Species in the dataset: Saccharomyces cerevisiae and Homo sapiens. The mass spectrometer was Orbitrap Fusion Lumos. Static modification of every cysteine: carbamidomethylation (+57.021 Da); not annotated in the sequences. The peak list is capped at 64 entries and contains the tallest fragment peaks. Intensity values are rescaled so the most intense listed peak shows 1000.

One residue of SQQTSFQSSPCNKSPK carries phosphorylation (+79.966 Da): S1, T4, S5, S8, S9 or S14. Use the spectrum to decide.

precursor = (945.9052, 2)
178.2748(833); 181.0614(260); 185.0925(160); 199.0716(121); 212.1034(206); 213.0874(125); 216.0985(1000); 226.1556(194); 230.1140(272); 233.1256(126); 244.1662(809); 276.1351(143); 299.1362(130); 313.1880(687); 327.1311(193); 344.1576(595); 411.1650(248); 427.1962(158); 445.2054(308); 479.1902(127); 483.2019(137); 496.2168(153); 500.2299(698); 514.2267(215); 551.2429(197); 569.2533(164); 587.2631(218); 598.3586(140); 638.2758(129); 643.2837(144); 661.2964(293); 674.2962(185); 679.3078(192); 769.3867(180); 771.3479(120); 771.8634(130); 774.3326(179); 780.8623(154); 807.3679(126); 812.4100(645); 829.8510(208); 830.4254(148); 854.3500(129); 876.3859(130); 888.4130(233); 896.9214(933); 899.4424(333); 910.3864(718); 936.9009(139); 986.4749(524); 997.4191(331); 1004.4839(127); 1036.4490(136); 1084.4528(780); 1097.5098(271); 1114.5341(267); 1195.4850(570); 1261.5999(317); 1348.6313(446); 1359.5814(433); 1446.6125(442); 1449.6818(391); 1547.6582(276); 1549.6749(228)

y3 at 411.1650 and y7 at 910.3864: consistent with S14, not with S9. Evidence: y3 at 411.1650, y7 at 910.3864 and y8 at 997.4191. Fits S14. Does not fit S8. Evidence: y7 at 910.3864, y9 at 1084.4528 and y11 at 1359.5814. Fits S14. Does not fit S5. S14 bears the modification, and the peptide is SQQTSFQSSPCNKS[+79.9663]PK.

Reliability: 0.99
Explained peaks:
b2	216.0985
parent-98^2	896.9214
y2	244.1662
y9	1084.4528
y7	910.3864
internal-PCNK	500.2299
y3-98	313.1880
y7-98	812.4100
b3	344.1576
y10-17	1195.4850
y9-98	986.4749
y12-98	1348.6313
y12	1446.6125
y11	1359.5814
y13-98	1449.6818
y8-98	899.4424
y8	997.4191
y11-98	1261.5999
b4	445.2054
b6-18	661.2964
y13	1547.6582
internal-QT	230.1140
y10-98	1114.5341
y3	411.1650
b14-98	1549.6749
b5-18	514.2267
y14-17^2	829.8510
internal-QT-18	212.1034
y2-18	226.1556
b3-17	327.1311
b6	679.3078
y13^2	774.3326
internal-SP	185.0925
b4-18	427.1962
internal-FQ	276.1351
parent-18^2	936.9009
b8-18	876.3859
b7	807.3679
b2-17	199.0716